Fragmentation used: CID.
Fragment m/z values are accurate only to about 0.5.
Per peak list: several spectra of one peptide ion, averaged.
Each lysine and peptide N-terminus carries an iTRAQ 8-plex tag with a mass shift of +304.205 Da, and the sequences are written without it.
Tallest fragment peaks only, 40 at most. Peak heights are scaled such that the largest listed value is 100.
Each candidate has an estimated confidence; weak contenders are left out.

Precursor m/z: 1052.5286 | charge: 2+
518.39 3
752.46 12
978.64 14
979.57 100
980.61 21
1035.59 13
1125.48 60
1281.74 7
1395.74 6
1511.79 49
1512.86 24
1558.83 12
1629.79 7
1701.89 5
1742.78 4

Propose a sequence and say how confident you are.
VNYANISTNNYALDEV
Certainty: almost certain, 99%

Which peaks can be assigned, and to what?
  518.39 b2
  752.46 b4
  979.57 b6
  980.61 b6 isotope
  1125.48 y10
  1281.74 b9
  1395.74 b10
  1558.83 b11
  1629.79 b12
  1742.78 b13

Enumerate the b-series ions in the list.
b2, b4, b6, b9, b10, b11, b12 and b13.